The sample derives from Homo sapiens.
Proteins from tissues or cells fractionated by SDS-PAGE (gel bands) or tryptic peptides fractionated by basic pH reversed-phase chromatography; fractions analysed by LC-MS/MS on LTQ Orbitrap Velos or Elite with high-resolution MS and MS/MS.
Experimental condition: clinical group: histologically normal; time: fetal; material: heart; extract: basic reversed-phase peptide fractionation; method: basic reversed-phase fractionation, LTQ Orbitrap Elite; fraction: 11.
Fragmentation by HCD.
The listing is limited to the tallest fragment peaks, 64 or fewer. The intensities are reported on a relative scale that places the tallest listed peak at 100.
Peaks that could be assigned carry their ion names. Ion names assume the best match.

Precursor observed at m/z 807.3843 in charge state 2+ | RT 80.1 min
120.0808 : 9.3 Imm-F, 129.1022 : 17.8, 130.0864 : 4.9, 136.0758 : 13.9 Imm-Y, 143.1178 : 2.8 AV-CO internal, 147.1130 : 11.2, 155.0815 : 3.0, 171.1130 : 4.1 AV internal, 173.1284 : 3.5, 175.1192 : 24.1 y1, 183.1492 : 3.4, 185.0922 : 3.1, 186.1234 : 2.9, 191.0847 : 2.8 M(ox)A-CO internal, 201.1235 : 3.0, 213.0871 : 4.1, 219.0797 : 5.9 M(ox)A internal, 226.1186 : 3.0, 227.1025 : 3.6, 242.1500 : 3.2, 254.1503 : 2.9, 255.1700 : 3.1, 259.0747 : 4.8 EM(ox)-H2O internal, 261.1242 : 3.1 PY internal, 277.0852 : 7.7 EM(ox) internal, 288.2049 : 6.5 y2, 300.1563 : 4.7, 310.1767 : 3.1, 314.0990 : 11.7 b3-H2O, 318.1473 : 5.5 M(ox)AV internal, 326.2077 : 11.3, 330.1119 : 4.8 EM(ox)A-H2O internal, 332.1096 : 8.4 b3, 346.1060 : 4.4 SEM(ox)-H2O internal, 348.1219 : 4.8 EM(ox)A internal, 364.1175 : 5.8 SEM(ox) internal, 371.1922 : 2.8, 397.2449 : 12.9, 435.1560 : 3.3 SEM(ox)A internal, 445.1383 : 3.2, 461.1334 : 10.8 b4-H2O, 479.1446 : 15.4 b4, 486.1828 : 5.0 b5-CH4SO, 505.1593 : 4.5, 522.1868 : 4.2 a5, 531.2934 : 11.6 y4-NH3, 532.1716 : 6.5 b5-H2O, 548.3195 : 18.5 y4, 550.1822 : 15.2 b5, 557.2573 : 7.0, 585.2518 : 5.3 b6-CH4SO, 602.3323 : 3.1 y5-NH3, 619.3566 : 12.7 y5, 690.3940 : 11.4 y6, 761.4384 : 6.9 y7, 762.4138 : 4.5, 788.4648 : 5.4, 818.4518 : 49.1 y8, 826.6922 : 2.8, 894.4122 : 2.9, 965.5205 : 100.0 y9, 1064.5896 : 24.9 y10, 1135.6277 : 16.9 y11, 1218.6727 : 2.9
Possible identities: {"DSEM(ox)AVFGAAAPYLR": "secure"}
Molecular formula: C71H108N18O23S | Calculated monoisotopic mass: 1612.7555 Da | Matched intensity: 76% | Bonds covered: 11 of 14 | Protein: Myosin-7 (MYH7, P12883)